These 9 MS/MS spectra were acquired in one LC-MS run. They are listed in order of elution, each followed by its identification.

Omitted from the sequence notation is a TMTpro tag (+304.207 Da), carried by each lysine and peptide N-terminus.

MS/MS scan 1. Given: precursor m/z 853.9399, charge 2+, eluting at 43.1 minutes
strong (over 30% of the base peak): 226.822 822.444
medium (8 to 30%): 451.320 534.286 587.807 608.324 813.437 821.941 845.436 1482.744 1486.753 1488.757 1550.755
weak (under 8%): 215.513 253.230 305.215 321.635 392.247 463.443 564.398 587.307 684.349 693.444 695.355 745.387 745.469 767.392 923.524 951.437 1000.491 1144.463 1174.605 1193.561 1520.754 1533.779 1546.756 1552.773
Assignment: STDSM[Oxidation]GDELK (confidence 90%)
Modified residues: oxidation on M5
Organism: Bdellovibrio bacteriovorus
Neutral mass: 1705.865 Da
Annotated peaks: 451.320 y1, 564.398 y2, 693.444 y3, 392.247 b1, 608.324 b3, 695.355 b4, 821.941 precursor-CH4SO 2+, 845.436 precursor-NH3 2+, 305.215 whole tag

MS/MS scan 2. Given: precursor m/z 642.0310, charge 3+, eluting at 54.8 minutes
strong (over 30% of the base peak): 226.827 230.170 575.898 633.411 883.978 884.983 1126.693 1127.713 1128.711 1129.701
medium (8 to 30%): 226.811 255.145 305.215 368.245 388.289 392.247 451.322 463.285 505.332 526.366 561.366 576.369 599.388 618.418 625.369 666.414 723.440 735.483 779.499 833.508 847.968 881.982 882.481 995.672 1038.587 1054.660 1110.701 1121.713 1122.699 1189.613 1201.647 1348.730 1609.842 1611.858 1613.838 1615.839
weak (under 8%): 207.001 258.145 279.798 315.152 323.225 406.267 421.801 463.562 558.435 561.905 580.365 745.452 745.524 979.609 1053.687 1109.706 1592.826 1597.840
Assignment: SAIFYTSDKQR (confidence 90%)
Modified residues: only the fixed ones
Organism: Bdellovibrio bacteriovorus
Neutral mass: 1923.071 Da
Annotated peaks: 735.483 y3, 368.245 y3 2+, 1038.587 y6, 1201.647 y7, 1348.730 y8, 392.247 b1, 463.285 b2, 576.369 b3, 723.440 b4, 1189.613 b8, 305.215 whole tag

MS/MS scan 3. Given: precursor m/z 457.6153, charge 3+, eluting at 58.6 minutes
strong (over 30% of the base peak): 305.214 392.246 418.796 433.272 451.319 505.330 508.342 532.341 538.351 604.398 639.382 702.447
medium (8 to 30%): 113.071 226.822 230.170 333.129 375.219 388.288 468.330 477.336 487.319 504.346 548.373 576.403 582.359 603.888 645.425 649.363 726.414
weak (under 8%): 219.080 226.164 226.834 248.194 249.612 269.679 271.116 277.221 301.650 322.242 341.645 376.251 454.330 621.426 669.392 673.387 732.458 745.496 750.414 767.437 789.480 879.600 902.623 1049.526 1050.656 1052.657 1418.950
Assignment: AGVIGMSK (confidence 98%)
Modified residues: only the fixed ones
Organism: Bdellovibrio bacteriovorus
Neutral mass: 1369.824 Da
Annotated peaks: 451.319 y1, 226.164 y1 2+, 538.351 y2, 269.679 y2 2+, 669.392 y3, 726.414 y4, 376.251 b1, 433.272 b2, 532.341 b3, 645.425 b4, 702.447 b5, 504.346 a3, 219.080 MS internal, 305.214 whole tag
Probably co-isolated: SLVQGMK, charge 3, m/z 457.62; its peaks: 505.330 b2, 582.359 y2, 604.398 b3, 639.382 y3, 732.458 b4, 767.437 y4, 789.480 b5

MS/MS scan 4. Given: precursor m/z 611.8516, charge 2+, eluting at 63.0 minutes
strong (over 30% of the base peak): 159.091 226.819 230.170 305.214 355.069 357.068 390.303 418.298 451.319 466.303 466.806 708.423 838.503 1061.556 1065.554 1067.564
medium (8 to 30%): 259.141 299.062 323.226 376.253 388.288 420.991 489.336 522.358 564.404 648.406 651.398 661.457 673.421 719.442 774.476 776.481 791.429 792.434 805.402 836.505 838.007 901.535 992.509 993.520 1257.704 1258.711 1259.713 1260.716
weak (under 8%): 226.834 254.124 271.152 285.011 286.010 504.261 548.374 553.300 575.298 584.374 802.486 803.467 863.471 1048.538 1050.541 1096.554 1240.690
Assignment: IVMAPMTR (confidence 90%)
Modified residues: only the fixed ones
Organism: Bdellovibrio bacteriovorus
Neutral mass: 1221.689 Da
Annotated peaks: 504.261 y4, 575.298 y5, 805.402 y7, 418.298 b1, 648.406 b3, 719.442 b4, 259.141 y2-NH3, 390.303 a1, 305.214 whole tag

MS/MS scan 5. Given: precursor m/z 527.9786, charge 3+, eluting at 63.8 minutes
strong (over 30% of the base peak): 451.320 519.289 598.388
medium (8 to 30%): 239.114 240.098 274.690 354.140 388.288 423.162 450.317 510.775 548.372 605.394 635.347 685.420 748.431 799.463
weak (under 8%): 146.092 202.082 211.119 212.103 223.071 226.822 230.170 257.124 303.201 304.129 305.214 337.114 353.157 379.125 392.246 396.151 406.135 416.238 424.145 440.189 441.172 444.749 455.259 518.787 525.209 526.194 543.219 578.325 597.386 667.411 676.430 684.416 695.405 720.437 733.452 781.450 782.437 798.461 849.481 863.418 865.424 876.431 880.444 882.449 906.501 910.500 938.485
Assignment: SWGLTGAGPK (confidence 99%)
Modified residues: only the fixed ones
Organism: Bdellovibrio bacteriovorus
Neutral mass: 1580.914 Da
Annotated peaks: 451.320 y1, 548.372 y2, 274.690 y2 2+, 605.394 y3, 303.201 y3 2+, 676.430 y4, 733.452 y5, 392.246 b1, 578.325 b2, 635.347 b3, 748.431 b4, 849.481 b5, 906.501 b6, 720.437 a4, 305.214 whole tag

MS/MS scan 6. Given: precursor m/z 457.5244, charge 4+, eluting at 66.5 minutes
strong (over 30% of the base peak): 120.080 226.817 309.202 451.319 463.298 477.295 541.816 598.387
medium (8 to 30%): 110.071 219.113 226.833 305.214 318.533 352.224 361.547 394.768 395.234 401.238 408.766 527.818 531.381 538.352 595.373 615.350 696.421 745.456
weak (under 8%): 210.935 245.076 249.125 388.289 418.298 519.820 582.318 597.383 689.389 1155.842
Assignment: IREIHEFFK (confidence 99%)
Modified residues: only the fixed ones
Organism: Bdellovibrio bacteriovorus
Neutral mass: 1826.068 Da
Annotated peaks: 451.319 y1, 598.387 y2, 745.456 y3, 418.298 b1, 352.224 b3 2+, 408.766 b4 2+, 477.295 b5 2+, 318.533 b5 3+, 541.816 b6 2+, 361.547 b6 3+, 615.350 b7 2+, 110.071 immonium H, 120.080 immonium F, 305.214 whole tag

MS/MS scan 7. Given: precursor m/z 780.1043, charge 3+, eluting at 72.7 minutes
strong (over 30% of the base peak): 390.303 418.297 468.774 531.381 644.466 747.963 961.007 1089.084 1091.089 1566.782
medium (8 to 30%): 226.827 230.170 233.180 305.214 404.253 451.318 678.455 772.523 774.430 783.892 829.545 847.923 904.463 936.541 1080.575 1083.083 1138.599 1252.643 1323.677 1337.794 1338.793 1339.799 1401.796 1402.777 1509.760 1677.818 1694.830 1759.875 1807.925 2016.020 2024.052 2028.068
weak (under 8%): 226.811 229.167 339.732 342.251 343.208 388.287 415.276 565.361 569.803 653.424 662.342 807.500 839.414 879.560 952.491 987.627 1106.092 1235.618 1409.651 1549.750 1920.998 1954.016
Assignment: IILQGWANSDEEAKR (confidence 99%)
Modified residues: only the fixed ones
Organism: Bdellovibrio bacteriovorus
Neutral mass: 2337.291 Da
Annotated peaks: 678.455 y3, 339.732 y3 2+, 807.500 y4, 404.253 y4 2+, 936.541 y5, 468.774 y5 2+, 1138.599 y7, 569.803 y7 2+, 1252.643 y8, 1323.677 y9, 662.342 y9 2+, 1509.760 y10, 1566.782 y11, 783.892 y11 2+, 1694.830 y12, 847.923 y12 2+, 1807.925 y13, 904.463 y13 2+, 1920.998 y14, 961.007 y14 2+, 418.297 b1, 531.381 b2, 644.466 b3, 772.523 b4, 829.545 b5, 1235.618 y8-NH3, 1549.750 y11-NH3, 1677.818 y12-NH3, 839.414 y12-NH3 2+, 952.491 y14-NH3 2+, 390.303 a1, 774.430 precursor-NH3 3+, 305.214 whole tag

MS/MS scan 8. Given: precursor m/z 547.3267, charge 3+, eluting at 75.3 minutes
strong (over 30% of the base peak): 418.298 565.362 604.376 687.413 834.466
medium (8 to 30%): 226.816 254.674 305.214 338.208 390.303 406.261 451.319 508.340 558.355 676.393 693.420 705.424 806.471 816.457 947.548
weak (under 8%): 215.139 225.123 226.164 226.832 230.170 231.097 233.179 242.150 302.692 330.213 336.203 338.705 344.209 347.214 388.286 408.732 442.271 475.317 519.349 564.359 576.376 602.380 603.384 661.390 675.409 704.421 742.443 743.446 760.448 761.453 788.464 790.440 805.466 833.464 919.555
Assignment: LWTEIQGGK (confidence 99%)
Modified residues: only the fixed ones
Organism: Bdellovibrio bacteriovorus
Neutral mass: 1638.958 Da
Annotated peaks: 451.319 y1, 226.164 y1 2+, 508.340 y2, 254.674 y2 2+, 565.362 y3, 693.420 y4, 347.214 y4 2+, 418.298 b1, 604.376 b2, 705.424 b3, 834.466 b4, 947.548 b5, 675.409 y4-H2O, 676.393 y4-NH3, 687.413 b3-H2O, 816.457 b4-H2O, 390.303 a1, 576.376 a2, 806.471 a4, 919.555 a5, 231.097 TE internal, 242.150 IQ internal, 305.214 whole tag

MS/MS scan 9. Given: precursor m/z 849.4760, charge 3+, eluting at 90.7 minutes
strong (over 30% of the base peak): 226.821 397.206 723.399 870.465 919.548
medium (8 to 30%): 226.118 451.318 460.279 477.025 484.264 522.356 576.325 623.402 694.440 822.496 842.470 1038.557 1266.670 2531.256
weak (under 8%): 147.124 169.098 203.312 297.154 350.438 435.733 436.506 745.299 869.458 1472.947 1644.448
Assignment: VDGFFPALDVYVPQATAK (confidence 99%)
Modified residues: only the fixed ones
Organism: Bdellovibrio bacteriovorus
Neutral mass: 2545.406 Da
Annotated peaks: 451.318 y1, 522.356 y2, 623.402 y3, 694.440 y4, 822.496 y5, 919.548 y6, 460.279 y6 2+, 576.325 b3, 723.399 b4, 870.465 b5, 1038.557 b7, 1266.670 b9, 842.470 a5, 169.098 PA internal, 226.118 PQ internal, 297.154 PQA internal, 397.206 PALD internal

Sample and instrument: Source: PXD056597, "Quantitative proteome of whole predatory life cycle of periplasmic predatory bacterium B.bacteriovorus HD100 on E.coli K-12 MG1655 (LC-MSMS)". The origin of the sample is Bdellovibrio bacteriovorus HD100. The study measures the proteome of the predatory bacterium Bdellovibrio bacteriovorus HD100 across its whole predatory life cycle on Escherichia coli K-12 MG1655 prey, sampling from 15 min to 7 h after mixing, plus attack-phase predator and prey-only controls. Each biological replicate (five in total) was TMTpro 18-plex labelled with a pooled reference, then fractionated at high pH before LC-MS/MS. Sample details: strain: HD100 and K-12 MG1655; material: cell pellet; genotype: wild type; medium: Ca/HEPES buffer. Enzymatic digestion was performed using trypsin. For these measurements the instrument was Orbitrap Fusion Lumos.